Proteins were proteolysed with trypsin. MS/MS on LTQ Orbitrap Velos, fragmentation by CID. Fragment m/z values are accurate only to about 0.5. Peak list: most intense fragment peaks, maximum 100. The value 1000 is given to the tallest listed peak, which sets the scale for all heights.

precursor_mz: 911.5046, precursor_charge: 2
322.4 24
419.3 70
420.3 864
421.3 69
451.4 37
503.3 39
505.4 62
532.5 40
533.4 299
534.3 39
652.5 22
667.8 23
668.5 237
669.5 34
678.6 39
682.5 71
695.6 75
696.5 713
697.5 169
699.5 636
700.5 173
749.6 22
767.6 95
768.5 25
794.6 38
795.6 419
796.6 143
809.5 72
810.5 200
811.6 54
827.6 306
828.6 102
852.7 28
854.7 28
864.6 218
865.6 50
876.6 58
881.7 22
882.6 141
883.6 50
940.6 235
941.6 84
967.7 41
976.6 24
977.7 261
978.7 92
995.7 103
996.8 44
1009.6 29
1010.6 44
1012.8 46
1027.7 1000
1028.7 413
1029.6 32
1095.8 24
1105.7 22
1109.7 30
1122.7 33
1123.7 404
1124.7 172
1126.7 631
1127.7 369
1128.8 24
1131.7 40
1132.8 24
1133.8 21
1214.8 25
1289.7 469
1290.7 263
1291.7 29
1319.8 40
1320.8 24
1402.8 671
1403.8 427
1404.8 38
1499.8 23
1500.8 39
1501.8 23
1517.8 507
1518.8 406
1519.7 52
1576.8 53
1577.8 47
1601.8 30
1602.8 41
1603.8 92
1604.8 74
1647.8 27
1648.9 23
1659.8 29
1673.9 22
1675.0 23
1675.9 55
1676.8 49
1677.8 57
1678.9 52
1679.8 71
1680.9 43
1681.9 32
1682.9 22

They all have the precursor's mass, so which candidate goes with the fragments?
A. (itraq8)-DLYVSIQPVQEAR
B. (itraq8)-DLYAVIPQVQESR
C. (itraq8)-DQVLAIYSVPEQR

A, sequence (itraq8)-DLYVSIQPVQEAR. Matched b and y ion counts: 18 for A, 8 for B and 4 for C.

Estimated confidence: 99%
Fragment matches:
420.3,b1
421.3,b1 iso1
503.3,y4
533.4,b2
534.3,b2 iso1
668.5,a3
678.6,b3-18
682.5,y6-17
696.5,b3
697.5,b3 iso1
699.5,y6
700.5,y6 iso1
767.6,a4
795.6,b4
796.6,b4 iso1
809.5,y7-18
810.5,y7-17
811.6,y7-17 iso1
827.6,y7
828.6,y7 iso1
854.7,a5
864.6,b5-18
882.6,b5
883.6,b5 iso1
940.6,y8
941.6,y8 iso1
977.7,b6-18
978.7,b6-18 iso1
995.7,b6
996.8,b6 iso1
1009.6,y9-18
1010.6,y9-17
1027.7,y9
1028.7,y9 iso1
1095.8,a7
1105.7,b7-18
1109.7,y10-17
1123.7,b7
1124.7,b7 iso1
1126.7,y10
1127.7,y10 iso1
1289.7,y11
1290.7,y11 iso1
1319.8,b9
1320.8,b9 iso1
1402.8,y12
1403.8,y12 iso1